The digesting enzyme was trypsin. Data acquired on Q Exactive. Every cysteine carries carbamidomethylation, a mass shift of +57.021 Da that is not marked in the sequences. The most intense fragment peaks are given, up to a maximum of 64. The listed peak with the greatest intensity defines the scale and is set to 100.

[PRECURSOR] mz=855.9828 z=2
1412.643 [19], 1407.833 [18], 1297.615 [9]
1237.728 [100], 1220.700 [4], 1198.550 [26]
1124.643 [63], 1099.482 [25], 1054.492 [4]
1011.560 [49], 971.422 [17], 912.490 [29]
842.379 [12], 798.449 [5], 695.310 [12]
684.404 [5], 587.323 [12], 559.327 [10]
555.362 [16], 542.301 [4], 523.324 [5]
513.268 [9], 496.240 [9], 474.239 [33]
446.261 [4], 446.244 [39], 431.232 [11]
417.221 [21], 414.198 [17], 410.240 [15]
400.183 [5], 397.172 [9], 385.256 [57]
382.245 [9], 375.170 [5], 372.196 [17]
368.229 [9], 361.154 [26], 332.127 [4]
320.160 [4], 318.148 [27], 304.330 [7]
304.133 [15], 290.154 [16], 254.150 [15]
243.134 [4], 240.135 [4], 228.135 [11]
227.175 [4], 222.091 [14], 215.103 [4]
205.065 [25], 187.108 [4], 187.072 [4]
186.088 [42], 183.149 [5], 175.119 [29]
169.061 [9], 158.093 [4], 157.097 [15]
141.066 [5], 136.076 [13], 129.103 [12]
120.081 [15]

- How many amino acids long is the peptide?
  Length: 16 residues.

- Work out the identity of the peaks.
  - a2, 129.103
- b2, 157.097
- y1-NH3, 158.093
- internal-EG-H2O, 169.061
- y1, 175.119
- internal-EG, 187.072
- internal-M[+15.9949]G, 205.065
- internal-II, 227.175
- b3-CH4SO, 240.135
- b3, 304.133
- internal-M[+15.9949]GI, 318.148
- b4, 361.154
- y3-NH3, 368.229
- y3, 385.256
- b5-CH4SO, 410.240
- internal-NEGI, 414.198
- internal-M[+15.9949]GII, 431.232
- a5, 446.244
- b5, 474.239
- b6-CH4SO, 523.324
- y5, 555.362
- a6, 559.327
- b6, 587.323
- y6, 684.404
- y7, 798.449
- y8, 912.490
- y9, 1011.560
- y10, 1124.643
- y11-NH3, 1220.700
- y11, 1237.728
- y13, 1407.833

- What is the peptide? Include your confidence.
  GVM[+15.9949]GIIIVNNEGIPIR, confident

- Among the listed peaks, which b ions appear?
  b2, b3, b4, b5 and b6.